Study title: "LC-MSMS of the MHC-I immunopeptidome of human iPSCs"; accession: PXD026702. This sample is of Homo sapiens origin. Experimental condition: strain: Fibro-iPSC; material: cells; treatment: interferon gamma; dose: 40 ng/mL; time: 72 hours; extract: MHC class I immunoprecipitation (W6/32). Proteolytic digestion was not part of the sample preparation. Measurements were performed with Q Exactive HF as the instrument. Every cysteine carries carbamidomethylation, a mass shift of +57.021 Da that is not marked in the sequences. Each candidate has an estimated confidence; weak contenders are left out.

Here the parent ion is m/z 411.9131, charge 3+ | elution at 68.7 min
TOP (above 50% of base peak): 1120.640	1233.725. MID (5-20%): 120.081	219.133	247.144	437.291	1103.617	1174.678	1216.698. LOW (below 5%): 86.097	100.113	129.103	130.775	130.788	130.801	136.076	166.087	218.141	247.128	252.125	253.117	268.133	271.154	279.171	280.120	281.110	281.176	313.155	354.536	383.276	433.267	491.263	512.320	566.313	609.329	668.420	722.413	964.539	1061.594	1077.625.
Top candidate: unassigned